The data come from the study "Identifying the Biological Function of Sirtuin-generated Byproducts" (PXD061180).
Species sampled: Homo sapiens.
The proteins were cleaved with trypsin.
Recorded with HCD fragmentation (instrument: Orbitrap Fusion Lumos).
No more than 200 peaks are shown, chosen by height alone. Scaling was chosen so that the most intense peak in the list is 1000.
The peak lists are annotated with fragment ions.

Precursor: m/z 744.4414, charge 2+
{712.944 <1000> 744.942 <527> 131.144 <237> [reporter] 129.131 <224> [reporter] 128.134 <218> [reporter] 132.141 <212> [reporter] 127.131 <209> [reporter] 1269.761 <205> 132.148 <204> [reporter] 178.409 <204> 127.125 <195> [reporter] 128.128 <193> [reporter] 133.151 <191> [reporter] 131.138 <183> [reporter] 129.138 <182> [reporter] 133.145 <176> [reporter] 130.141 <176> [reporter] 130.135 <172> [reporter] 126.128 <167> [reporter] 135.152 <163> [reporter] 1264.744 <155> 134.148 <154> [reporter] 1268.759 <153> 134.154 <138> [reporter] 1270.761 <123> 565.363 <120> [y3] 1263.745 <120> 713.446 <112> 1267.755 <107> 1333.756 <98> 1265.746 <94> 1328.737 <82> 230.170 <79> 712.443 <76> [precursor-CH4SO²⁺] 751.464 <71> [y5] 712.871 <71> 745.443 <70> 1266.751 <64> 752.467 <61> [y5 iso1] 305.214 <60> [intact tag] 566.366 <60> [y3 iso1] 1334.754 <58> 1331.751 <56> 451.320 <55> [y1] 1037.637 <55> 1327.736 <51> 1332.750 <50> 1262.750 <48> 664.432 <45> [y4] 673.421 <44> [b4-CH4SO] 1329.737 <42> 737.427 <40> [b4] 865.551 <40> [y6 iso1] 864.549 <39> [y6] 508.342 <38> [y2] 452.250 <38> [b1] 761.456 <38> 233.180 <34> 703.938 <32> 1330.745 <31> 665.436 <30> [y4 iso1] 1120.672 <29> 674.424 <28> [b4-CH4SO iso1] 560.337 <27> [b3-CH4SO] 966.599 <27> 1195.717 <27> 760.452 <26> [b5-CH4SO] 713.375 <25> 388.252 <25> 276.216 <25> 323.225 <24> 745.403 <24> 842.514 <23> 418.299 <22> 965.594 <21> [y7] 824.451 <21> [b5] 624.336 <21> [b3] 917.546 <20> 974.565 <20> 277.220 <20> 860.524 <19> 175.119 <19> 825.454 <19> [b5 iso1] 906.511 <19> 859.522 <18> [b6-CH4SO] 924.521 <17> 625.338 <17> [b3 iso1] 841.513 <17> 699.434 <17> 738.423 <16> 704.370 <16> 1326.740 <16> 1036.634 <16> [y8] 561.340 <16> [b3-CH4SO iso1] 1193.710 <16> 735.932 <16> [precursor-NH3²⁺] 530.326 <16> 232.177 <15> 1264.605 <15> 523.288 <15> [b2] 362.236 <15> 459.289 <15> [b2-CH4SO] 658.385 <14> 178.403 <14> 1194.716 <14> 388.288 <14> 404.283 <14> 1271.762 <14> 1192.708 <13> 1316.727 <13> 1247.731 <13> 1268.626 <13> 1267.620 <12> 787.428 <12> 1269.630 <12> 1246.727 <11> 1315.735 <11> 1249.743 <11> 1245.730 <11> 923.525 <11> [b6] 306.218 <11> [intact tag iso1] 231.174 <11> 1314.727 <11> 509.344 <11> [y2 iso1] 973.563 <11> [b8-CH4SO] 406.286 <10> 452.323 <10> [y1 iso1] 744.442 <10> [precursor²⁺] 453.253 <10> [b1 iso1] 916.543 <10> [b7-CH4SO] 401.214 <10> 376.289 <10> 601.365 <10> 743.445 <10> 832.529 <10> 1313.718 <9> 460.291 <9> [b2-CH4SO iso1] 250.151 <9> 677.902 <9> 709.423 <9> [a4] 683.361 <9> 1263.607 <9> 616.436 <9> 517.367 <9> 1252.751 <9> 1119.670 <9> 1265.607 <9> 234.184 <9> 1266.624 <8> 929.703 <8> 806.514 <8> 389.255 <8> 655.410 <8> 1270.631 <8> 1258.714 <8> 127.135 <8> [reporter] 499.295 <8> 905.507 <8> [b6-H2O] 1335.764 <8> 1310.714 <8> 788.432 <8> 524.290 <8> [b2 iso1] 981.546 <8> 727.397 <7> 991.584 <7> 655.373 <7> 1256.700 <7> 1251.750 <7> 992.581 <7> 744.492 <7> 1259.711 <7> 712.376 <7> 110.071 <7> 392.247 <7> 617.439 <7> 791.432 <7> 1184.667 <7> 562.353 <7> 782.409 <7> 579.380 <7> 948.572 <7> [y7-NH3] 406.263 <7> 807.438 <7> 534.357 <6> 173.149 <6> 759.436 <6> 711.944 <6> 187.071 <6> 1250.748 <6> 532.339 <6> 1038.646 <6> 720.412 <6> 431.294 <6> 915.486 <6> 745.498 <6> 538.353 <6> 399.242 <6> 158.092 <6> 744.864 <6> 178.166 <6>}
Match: (tmtpro)-M(ox)ATLSVGGK(tmtpro)
How sure: 0.90
PTMs: a TMTpro tag on the N-terminus, oxidation on M1 and a TMTpro tag on K9
Elemental formula: C52[13C]14H116N12[15N]4O19S
Precursor mass error: +0.5 ppm
Share of listed intensity explained: 48%
Bond coverage: 8 of 8
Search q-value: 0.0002
Species: Homo sapiens
Order not shown by the fragments: none